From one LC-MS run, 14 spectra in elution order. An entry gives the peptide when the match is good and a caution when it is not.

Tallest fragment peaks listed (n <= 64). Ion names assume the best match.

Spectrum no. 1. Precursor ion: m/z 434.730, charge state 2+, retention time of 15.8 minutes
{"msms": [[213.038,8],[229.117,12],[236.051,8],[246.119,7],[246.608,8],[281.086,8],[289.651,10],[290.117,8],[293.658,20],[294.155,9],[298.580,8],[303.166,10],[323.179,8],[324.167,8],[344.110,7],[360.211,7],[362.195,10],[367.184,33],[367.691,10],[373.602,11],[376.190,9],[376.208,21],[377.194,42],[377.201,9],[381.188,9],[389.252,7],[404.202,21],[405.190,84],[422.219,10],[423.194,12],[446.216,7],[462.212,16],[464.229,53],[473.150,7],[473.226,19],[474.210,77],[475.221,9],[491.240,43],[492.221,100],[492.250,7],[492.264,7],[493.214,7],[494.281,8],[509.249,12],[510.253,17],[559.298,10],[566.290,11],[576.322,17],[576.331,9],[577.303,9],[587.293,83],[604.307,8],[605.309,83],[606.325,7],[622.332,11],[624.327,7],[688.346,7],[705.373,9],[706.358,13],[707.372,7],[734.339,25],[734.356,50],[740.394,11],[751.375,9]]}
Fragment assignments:
229.117	y2-H2O
246.119	b5-H2O++
294.155	int(GVH)
324.167	int(VHS)
360.211	y3
367.184	b7-H2O++
376.190	b7++
381.188	int(GVHS)
404.202	b4-H2O
405.190	b4-NH3
422.219	b4
491.240	b5-H2O
492.221	b5-NH3
509.249	b5
566.290	y5-H2O
605.309	b6-NH3
622.332	b6
734.339	b7-NH3
740.394	y7
751.375	b7
Putative peptide: QGVHSLEV (fair)

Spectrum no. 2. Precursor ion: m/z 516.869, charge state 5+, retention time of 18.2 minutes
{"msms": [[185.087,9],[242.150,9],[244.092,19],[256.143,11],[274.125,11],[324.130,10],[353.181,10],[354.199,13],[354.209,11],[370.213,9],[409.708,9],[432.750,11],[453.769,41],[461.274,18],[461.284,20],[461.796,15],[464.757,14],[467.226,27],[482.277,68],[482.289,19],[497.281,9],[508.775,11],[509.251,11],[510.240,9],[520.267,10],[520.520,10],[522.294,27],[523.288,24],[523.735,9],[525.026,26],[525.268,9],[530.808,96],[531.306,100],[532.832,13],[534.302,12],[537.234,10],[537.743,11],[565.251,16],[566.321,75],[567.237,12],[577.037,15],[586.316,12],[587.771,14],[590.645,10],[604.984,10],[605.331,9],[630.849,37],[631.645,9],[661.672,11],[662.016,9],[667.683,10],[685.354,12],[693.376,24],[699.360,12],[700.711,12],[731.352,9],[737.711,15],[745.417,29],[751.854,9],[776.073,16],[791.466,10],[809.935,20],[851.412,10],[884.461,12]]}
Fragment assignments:
242.150	b2
244.092	int(QD)
324.130	int(GHE)
353.181	b3-NH3
354.209	y9+++
370.213	b3
453.769	y7++
467.226	b4-H2O
482.277	y8++
497.281	y13+++
522.294	y9-NH3++
530.808	y9++
531.306	y9++ iso1
537.234	b9-H2O++
537.743	b9-NH3++
565.251	b5-NH3
566.321	y10++
587.771	b10-H2O++
604.984	y16+++
630.849	y11++
693.376	y5-NH3
699.360	y18+++
737.711	y19+++
745.417	y13++
751.854	b13-H2O++
791.466	y6-H2O
809.935	y14++
Putative peptide: QLQDPWGHETKEAPGPVHLRER (firm)
Modified residues: none; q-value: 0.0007

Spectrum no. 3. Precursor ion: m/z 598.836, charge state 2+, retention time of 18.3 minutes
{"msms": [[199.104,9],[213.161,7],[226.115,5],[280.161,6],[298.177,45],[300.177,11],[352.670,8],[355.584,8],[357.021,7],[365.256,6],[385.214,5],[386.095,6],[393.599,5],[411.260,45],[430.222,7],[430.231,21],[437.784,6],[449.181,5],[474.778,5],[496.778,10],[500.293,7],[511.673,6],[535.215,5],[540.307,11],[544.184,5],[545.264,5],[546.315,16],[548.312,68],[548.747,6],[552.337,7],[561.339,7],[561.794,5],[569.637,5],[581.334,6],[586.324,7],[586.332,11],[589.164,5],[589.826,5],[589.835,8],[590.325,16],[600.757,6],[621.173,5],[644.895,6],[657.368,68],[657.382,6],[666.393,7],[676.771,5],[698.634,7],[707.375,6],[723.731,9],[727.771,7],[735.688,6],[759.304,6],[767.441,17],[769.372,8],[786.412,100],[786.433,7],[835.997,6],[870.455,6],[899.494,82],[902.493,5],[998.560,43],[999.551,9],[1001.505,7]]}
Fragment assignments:
199.104	b2
213.161	int(VL)
298.177	b3
411.260	b4
430.231	y4
496.778	b9++
540.307	b5
546.315	b10++
548.312	y10++
586.332	y5
589.826	prec-H2O++
590.325	prec-NH3++
657.368	y6
666.393	int(PVLEAR)
767.441	b7
786.412	y7
899.494	y8
998.560	y9
Putative peptide: TPVLEARPQVS (firm)
Modified residues: none; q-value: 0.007

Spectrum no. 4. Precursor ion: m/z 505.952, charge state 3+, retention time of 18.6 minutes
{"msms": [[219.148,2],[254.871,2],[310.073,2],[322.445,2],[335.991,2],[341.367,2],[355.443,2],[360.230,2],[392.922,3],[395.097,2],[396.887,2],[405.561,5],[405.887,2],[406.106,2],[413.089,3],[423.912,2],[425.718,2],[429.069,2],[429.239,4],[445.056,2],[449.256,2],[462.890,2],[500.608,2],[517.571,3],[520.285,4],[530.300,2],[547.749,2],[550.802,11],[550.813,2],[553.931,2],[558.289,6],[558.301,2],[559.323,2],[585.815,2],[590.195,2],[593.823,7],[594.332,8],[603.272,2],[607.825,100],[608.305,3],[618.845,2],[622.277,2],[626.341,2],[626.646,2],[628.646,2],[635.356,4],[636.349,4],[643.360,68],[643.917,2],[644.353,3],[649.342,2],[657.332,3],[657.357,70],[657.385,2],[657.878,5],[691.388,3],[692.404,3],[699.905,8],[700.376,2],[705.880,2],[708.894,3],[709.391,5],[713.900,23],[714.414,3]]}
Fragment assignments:
219.148	a2
360.230	b3
449.256	b7-H2O++
530.300	y5
550.802	b9++
607.825	b10++
626.341	y11-H2O++
635.356	y11++
657.357	b11++
700.376	y12-NH3++
708.894	y12++
713.900	b12++
Putative peptide: VFINRERANNVLA (firm)
Modified residues: none; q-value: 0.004

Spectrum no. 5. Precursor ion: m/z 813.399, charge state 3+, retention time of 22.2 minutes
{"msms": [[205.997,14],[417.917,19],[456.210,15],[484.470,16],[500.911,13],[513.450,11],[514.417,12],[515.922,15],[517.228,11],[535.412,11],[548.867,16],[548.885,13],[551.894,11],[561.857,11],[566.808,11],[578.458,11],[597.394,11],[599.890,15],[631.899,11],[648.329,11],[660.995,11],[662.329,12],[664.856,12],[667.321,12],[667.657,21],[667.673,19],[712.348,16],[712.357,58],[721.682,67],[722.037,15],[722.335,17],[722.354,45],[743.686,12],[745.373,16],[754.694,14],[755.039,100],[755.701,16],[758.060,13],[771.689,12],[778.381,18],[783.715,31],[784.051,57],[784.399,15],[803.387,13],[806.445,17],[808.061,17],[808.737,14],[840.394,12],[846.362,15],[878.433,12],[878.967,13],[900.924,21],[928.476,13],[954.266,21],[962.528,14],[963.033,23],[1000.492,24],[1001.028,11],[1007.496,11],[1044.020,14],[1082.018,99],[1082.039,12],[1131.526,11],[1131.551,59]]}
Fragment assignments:
517.228	b5
928.476	b18++
1000.492	b11
1082.018	b21++
1131.551	b22++
Putative peptide: DESGKGKGIAGRQDILDDSGYVSA (speculative)

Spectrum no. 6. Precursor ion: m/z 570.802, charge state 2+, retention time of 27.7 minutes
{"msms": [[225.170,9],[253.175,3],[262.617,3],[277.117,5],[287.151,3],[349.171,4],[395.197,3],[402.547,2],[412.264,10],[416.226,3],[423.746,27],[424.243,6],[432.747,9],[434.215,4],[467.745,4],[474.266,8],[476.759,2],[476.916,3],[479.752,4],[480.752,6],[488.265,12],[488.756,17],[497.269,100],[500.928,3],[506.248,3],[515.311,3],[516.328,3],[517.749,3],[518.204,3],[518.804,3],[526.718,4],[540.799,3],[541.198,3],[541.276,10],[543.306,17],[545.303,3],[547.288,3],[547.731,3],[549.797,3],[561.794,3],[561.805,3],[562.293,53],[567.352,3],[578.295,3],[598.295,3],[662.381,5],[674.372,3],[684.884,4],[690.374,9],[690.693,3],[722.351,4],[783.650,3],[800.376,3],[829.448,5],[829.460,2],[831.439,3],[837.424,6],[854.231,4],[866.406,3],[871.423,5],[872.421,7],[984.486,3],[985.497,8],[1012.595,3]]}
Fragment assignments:
277.117	y2-H2O
412.264	b4
423.746	b7++
479.752	b8-NH3++
488.265	b8++
515.311	a5
543.306	b5
561.794	prec-H2O++
562.293	prec-NH3++
598.295	y4
662.381	a6
690.374	b6
800.376	y6
829.448	b7-NH3
871.423	y7
984.486	y8
Putative peptide: RLAAMFREF (firm)
Modified residues: none; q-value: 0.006

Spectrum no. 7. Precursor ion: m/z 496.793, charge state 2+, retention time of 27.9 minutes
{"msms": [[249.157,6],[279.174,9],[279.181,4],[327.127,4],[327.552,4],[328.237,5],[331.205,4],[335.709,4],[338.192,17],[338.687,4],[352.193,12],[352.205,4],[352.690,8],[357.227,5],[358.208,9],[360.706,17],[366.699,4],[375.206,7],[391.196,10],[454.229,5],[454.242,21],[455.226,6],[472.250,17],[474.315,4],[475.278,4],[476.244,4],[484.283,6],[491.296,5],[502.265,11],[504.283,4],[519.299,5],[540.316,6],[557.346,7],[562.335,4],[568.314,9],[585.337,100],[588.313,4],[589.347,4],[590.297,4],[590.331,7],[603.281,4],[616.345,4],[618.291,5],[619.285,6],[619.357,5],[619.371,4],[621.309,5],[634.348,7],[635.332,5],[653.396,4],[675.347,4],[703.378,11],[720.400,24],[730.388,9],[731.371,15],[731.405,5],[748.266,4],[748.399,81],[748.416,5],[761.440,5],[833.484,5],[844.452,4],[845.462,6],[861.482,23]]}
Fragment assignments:
358.208	b4
391.196	int(NLY)
454.242	b5-H2O
455.226	b5-NH3
472.250	b5
504.283	int(NLYI)
568.314	b6-NH3
585.337	b6
720.400	a7
730.388	b7-H2O
731.371	b7-NH3
748.399	b7
833.484	a8
844.452	b8-NH3
861.482	b8
Putative peptide: TGAKNLYII (fair) / LSRDLYLL (speculative)
Different peptides fit this precursor.

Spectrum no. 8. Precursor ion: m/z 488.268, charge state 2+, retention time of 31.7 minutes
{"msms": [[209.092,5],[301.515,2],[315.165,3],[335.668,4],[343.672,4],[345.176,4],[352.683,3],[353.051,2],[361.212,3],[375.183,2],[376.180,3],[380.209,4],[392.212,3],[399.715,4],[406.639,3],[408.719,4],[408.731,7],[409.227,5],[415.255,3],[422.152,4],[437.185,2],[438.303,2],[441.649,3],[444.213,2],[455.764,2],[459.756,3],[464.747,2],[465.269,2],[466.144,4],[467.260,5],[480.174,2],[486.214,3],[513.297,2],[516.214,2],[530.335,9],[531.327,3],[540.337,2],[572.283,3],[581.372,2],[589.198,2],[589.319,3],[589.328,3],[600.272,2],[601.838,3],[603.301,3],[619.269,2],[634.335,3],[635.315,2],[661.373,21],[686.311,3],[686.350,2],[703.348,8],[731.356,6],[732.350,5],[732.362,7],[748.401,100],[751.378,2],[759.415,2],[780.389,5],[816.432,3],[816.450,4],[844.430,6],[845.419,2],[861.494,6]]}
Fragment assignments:
315.165	b4
375.183	int(SMR)
459.756	y8++
513.297	y4-NH3
530.335	y4
661.373	y5
731.356	b7
748.401	y6
844.430	b8
861.494	y7
Putative peptide: GGISMRELI (firm)
Modified residues: none; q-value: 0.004

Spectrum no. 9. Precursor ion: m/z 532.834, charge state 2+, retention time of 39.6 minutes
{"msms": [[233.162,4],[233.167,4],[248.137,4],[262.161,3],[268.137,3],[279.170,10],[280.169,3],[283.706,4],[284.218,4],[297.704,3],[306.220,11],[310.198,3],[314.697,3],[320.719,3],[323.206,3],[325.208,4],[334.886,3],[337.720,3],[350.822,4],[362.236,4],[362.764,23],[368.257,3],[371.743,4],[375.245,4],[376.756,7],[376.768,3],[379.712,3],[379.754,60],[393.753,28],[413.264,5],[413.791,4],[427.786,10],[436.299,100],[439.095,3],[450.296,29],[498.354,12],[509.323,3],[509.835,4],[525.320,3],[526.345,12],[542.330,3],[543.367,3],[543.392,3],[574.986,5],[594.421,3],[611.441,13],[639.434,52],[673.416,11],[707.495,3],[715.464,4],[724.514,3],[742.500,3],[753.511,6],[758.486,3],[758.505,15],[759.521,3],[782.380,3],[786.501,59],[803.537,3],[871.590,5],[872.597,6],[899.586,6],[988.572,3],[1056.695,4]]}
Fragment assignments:
279.170	y2
393.753	b7++
413.264	b4
450.296	b8++
498.354	a5
509.323	b5-NH3
526.345	b5
611.441	a6
639.434	b6
758.505	a7
786.501	b7
871.590	a8
899.586	b8
Putative peptide: AGRKLLFLF (good)
Modified residues: none; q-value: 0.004

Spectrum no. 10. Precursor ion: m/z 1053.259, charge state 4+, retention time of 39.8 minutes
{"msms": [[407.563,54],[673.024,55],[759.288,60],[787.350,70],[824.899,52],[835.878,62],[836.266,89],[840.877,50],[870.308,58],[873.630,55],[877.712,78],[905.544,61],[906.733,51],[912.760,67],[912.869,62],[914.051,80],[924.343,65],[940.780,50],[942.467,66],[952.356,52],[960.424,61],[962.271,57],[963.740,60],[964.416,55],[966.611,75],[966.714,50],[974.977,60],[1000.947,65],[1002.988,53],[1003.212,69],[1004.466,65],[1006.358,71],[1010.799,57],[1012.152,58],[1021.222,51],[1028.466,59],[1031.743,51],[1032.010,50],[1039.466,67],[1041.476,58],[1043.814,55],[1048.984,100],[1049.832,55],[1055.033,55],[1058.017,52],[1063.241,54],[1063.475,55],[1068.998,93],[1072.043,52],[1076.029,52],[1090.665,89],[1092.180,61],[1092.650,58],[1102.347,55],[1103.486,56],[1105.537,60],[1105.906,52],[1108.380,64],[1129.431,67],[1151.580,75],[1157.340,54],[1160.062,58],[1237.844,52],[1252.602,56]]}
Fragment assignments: none
Putative peptide: unknown

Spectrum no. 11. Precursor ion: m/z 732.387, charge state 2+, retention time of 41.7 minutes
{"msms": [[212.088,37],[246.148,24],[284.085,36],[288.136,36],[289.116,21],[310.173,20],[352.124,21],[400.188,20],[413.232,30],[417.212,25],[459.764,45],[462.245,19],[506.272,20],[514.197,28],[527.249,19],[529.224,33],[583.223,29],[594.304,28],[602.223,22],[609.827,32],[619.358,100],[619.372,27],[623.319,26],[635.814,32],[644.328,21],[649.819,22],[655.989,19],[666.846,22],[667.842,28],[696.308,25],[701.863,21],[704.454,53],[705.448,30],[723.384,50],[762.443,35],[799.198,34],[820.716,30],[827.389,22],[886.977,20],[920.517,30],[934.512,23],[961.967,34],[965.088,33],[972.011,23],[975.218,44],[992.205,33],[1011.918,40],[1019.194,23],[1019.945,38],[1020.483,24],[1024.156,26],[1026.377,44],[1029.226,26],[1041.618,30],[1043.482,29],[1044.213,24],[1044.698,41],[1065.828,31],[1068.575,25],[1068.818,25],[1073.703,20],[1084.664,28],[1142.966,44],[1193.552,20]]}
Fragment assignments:
246.148	y2
400.188	y4-NH3
417.212	y4
459.764	b7++
506.272	b4
529.224	y5-NH3
609.827	b10++
619.358	b5
666.846	b11++
723.384	prec-H2O++
827.389	y7-H2O
Putative peptide: TTFRLLWENGNL (tentative)

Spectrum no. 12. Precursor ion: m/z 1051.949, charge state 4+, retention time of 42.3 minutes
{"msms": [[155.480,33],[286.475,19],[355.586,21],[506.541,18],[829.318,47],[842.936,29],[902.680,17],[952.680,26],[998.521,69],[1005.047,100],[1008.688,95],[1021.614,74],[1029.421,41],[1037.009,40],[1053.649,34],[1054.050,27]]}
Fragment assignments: none
Putative peptide: none found

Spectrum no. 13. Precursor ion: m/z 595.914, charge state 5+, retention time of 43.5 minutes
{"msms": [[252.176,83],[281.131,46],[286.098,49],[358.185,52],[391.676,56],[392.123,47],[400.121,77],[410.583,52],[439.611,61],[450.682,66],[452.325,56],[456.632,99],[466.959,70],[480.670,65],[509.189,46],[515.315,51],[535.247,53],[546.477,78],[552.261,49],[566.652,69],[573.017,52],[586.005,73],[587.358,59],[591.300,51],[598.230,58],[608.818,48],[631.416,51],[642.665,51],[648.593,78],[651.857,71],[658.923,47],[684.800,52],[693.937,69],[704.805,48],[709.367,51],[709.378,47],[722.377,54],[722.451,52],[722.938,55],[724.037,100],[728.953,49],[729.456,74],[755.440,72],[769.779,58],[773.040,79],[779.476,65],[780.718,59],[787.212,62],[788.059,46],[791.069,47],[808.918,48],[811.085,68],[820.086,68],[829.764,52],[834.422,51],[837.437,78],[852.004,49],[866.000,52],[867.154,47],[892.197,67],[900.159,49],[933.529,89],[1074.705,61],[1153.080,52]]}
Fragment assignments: none
Putative peptide: unassigned

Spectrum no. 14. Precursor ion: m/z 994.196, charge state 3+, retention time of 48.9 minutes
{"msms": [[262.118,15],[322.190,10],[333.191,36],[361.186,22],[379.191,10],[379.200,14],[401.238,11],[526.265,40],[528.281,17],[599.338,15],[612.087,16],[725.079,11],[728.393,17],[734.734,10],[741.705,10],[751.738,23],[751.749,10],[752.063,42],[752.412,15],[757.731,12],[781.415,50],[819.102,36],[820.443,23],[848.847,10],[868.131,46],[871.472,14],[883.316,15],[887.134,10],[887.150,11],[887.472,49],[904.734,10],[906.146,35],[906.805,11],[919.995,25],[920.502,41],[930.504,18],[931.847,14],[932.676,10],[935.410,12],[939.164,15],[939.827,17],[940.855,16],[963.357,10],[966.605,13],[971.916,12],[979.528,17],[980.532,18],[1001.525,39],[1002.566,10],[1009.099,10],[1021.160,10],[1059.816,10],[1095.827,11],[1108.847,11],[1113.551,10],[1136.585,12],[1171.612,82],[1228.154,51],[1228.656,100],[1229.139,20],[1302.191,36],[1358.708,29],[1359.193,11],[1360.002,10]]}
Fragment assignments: none
Putative peptide: not identified

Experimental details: The sample comes from Mus musculus. The study builds a DIA-MS peptidomics workflow for mouse plasma, using organ-derived peptides to make empirical spectral libraries. Peptide extracts from plasma and eleven organs were acquired by DDA and DIA, used to build libraries, and then applied to plasma DIA data. The sample: material: plasma; extract: endogenous peptide extract. The spectra come from peptides that were not subjected to protease digestion. The measurements were made on timsTOF HT.